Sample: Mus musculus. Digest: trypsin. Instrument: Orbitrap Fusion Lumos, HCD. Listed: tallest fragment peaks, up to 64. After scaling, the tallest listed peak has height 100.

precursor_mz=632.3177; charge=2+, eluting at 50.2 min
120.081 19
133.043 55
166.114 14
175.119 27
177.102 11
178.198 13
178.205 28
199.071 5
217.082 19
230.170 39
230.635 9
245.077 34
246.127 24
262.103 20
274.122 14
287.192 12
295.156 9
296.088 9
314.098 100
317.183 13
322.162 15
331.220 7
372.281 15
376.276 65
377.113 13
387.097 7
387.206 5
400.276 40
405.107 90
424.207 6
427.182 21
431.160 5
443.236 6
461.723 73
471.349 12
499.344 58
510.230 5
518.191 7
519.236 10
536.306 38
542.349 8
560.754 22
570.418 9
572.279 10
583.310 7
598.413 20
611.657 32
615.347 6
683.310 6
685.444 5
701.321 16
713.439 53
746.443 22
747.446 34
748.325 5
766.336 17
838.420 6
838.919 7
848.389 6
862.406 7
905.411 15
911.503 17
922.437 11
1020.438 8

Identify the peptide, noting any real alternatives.
DEC[Carbamidomethyl]LLPC[Carbamidomethyl]K[TMT6plex]
Confidence in the match: almost certain
Not ruled out: none found

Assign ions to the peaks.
{"133.043": "imm(C(cam))", "217.082": "a2+", "230.170": "cleaved tag", "245.077": "b2+", "376.276": "y1+", "377.113": "a3+", "387.097": "b3-H2O+", "387.206": "C[Carbamidomethyl]LL internal", "405.107": "b3+", "518.191": "b4+", "536.306": "y2+", "615.347": "y3-H2O+", "746.443": "y4+"}

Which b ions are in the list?
b2, b3 and b4.

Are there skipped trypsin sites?
No, none.